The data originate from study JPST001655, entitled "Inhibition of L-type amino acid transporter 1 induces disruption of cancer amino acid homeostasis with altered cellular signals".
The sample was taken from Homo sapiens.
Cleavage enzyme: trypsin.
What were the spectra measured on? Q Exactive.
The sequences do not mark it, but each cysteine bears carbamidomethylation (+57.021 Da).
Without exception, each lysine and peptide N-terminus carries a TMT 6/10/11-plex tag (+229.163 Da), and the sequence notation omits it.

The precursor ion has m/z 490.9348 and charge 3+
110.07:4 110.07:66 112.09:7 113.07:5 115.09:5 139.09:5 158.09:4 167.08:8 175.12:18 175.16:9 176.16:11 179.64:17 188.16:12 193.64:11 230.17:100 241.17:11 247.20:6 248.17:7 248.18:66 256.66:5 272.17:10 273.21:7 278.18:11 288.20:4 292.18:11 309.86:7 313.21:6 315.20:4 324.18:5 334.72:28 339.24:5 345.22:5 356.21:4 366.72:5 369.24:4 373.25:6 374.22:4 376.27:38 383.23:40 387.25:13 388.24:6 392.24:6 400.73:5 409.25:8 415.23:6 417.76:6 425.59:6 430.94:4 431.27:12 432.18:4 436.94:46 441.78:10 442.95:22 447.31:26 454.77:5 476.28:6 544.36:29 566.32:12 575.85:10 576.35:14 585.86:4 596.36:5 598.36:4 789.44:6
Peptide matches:
- RM[+15.9949]NLS[+79.9663]PAK 90%
Formula: C54[13C]8H110N15[15N]2O19PS; Calculated mass: 1469.7831 Da; Error: -0.4 ppm; Explained intensity: 26%; Cleavages seen: 5 of 7; Residues whose order the peaks leave open: M2-N3, L4-S5
Marked peaks: imm. R-NH3 = 112.09, b1++ = 193.64, cleaved tag = 230.17, b3++ = 324.18, y1 = 376.27, b5-H3PO4++ = 415.23, y2 = 447.31, y3 = 544.36